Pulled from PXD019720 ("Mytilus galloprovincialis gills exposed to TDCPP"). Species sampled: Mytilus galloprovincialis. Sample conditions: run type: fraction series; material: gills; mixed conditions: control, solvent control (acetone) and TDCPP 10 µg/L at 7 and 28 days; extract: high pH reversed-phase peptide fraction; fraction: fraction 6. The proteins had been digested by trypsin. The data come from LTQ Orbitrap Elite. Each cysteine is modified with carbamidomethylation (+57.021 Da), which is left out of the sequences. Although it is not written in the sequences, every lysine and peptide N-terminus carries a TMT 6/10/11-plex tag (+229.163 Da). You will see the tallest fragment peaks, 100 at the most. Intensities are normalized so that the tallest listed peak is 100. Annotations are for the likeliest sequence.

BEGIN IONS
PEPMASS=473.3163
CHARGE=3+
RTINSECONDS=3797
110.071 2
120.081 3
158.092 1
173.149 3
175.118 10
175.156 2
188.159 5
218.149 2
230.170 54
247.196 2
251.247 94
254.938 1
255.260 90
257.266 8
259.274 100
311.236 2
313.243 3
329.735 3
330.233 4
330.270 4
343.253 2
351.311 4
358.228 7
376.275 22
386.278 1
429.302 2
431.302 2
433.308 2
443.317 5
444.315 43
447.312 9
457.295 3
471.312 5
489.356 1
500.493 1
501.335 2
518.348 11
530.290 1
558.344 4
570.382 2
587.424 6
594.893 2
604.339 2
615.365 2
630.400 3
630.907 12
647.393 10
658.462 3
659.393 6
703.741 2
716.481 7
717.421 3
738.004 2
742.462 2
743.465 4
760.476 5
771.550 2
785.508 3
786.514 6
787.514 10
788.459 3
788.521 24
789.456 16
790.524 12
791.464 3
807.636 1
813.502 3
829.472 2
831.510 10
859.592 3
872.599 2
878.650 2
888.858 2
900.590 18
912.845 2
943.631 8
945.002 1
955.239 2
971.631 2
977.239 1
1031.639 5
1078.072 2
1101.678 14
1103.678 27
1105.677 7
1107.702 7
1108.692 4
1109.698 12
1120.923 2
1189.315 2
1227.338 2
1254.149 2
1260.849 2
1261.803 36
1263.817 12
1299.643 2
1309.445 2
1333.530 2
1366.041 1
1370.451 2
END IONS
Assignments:
whole tag: 230.170
y1: 376.275
b4: 900.590
y3: 518.348
y4: 647.393
y6: 831.510
y2: 447.312
a5: 943.631
b1: 587.424
y5: 760.476
b2(2+): 329.735
y6-18: 813.502
b2: 658.462
y5-18: 742.462
b3: 771.550
y2-18: 429.302
b5: 971.631
a4: 872.599
b3(2+): 386.278
First choice: KALEAAK 45%; KAIEAAK 45%
The I/L forms fit the peaks equally well.